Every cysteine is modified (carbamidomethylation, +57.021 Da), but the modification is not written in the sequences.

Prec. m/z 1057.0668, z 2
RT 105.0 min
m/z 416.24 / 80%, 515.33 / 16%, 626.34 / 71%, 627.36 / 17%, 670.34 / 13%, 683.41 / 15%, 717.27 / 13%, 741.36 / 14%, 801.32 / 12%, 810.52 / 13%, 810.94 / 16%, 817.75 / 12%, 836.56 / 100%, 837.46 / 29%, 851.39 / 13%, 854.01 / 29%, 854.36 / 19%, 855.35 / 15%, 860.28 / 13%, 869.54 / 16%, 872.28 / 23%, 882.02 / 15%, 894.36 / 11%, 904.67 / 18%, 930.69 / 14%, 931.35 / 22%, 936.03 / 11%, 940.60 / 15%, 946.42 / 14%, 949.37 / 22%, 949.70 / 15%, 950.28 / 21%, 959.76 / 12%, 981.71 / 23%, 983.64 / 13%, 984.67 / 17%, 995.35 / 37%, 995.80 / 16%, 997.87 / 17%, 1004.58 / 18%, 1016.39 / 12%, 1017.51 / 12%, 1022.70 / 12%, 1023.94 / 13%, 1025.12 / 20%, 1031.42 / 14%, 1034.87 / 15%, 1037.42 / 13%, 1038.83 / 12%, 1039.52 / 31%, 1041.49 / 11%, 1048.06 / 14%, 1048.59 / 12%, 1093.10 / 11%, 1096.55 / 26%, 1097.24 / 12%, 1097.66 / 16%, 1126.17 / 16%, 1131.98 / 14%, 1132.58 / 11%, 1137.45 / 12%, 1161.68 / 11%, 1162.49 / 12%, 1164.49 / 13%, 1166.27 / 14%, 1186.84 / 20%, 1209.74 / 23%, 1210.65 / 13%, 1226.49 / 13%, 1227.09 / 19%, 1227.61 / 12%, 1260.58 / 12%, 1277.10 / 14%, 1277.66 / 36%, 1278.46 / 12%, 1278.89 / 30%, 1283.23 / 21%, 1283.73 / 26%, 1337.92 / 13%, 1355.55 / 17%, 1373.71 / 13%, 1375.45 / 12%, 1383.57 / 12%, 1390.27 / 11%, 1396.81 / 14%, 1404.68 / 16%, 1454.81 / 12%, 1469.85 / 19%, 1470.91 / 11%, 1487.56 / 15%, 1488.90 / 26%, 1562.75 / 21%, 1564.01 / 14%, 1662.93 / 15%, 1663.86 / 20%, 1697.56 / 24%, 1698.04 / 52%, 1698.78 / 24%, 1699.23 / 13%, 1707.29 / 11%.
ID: FSTASGPQQLM(ox)LPLPLPATK (prob. 0.99)
Mods: oxidation on M11
Molecular formula: C96H157N23O28S
Precursor mass error: -4.7 ppm
Intensity explained: 33%
Bonds covered: 11 of 19
Source protein: AP-2 complex subunit alpha (AB1Y20_018415, A0AB34JRK4)
Residues: 846-865
Precursor neutral mass: 2112.119 Da
Assigned peaks:
m/z 416.24: y4
m/z 626.34: y6
m/z 627.36: y6 isotope
m/z 810.52: y15^2+
m/z 836.56: y8
m/z 837.46: y8 isotope
m/z 854.01: y16^2+
m/z 949.70: y9
m/z 983.64: y19^2+
m/z 1017.51: b10
m/z 1048.06: prec-H2O^2+
m/z 1096.55: y10
m/z 1164.49: b11
m/z 1209.74: y11
m/z 1210.65: y11 isotope
m/z 1260.58: b12-NH3
m/z 1277.66: b12
m/z 1337.92: y12
m/z 1487.56: b14
m/z 1562.75: y14
m/z 1698.04: b16

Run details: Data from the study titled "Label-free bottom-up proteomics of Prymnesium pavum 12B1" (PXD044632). Material from Prymnesium parvum was analysed. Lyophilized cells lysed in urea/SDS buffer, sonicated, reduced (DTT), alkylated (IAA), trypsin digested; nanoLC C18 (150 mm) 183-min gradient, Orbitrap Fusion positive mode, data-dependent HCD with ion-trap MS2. Experimental condition: strain: 12B1; material: lyophilized cell pellet; extract: tryptic peptides (urea/SDS lysate). For digestion, trypsin was used. Instrument = Orbitrap Fusion; fragmentation = CID. Fragments were measured at unit resolution, so match them within 0.5 m/z.